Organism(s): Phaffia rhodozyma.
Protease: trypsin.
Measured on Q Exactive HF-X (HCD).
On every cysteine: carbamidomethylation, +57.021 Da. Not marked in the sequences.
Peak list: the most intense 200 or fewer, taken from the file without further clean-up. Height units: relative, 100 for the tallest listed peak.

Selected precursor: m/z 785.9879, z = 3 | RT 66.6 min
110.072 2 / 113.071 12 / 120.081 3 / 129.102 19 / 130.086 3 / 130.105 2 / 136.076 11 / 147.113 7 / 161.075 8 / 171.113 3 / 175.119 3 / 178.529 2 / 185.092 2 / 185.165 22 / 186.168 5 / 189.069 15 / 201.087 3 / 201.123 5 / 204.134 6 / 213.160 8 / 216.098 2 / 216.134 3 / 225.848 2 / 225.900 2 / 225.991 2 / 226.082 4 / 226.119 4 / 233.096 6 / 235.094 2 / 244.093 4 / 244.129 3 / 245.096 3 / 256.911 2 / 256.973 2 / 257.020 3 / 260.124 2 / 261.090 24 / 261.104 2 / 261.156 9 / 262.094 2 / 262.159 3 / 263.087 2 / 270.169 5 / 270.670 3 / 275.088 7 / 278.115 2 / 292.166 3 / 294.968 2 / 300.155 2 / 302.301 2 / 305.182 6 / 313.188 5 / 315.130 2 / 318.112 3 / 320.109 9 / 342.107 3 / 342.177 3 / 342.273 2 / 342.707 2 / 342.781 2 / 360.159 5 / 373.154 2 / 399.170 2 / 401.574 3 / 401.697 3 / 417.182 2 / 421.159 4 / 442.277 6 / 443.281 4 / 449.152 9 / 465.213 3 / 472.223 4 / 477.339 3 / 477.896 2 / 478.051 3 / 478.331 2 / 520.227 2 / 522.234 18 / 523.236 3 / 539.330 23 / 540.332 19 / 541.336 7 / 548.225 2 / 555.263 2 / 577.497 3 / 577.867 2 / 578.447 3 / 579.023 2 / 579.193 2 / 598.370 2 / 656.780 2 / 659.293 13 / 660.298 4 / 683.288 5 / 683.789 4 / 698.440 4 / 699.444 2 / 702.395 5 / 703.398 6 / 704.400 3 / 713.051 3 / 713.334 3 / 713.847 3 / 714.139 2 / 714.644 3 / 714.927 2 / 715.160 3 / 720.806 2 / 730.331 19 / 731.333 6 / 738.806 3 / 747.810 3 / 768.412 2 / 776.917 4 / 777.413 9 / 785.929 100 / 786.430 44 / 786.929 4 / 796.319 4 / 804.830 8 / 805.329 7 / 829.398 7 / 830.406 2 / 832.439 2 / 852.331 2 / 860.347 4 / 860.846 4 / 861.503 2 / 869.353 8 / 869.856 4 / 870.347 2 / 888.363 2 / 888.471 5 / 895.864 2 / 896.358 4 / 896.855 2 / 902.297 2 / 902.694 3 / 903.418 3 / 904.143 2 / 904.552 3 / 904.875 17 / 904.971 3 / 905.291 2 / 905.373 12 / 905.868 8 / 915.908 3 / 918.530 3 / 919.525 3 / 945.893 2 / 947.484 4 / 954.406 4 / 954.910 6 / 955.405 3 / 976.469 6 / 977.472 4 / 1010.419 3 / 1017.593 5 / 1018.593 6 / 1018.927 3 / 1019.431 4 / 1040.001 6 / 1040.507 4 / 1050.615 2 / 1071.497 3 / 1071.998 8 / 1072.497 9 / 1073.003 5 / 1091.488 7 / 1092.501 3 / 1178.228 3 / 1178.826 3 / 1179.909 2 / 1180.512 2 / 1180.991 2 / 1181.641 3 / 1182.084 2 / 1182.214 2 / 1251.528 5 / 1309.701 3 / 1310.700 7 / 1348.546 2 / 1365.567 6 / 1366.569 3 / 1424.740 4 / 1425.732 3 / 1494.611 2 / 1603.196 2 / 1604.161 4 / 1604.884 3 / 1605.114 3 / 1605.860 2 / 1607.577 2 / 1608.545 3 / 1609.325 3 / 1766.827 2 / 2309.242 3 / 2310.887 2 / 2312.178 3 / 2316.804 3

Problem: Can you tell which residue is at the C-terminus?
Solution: Lysine, K.

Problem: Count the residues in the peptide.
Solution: It has 21 residues.

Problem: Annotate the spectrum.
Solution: imm(H) at 110.07, imm(F) at 120.08, y1-H2O+ at 129.10, y1-NH3+ at 130.09, y1-H2O+ 13C at 130.11, y1+ at 147.11, a2+ at 161.08, b2+ at 189.07, y2+ at 204.13, EVA internal at 300.16, y3+ at 305.18, AEN internal at 315.13, b3+ at 320.11, MEV internal at 360.16, a4+ at 421.16, b4+ at 449.15, y4+ at 465.21, a5+ at 520.23, y5+ at 522.23, y5+ 13C at 523.24, b5+ at 548.23, y6+ at 659.29, y6+ 13C at 660.30, y12++ at 683.29, y12++ 13C at 683.79, y7+ at 730.33, y7+ 13C at 731.33, y13-H2O++ at 738.81, y13++ at 747.81, y14-NH3++ at 796.32, y14++ at 804.83, y14++ 13C at 805.33, y8+ at 829.40, y8+ 13C at 830.41, y15-H2O++ at 860.35, y15-NH3++ at 860.85, y15++ at 869.35, y15++ 13C at 869.86, y16-H2O++ at 895.86, y16-NH3++ at 896.36, y16-NH3++ 13C at 896.86, y16++ at 904.88, y16++ 13C at 905.37, y16++ 13C2 at 905.87, y17-NH3++ at 945.89, y17++ at 954.41, y17++ 13C at 954.91, y17++ 13C2 at 955.41, y9+ at 976.47, y9+ 13C at 977.47, y18-NH3++ at 1010.42, y10+ at 1091.49, y10+ 13C at 1092.50, y11+ at 1251.53, y12-NH3+ at 1348.55, y12+ at 1365.57, y12+ 13C at 1366.57, y13+ at 1494.61

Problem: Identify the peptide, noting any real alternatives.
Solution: GMMEVAENENCDFVAHGCTGK [99%]

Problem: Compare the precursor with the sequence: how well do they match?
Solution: Compared with the calculated m/z (785.9869), the error amounts to +1.3 ppm.

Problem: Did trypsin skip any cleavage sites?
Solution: No site was missed.

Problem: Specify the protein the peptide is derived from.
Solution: Argininosuccinate synthase (A0A0F7SMM1), residues 104 to 124.

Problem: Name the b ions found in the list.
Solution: b2, b3, b4 and b5.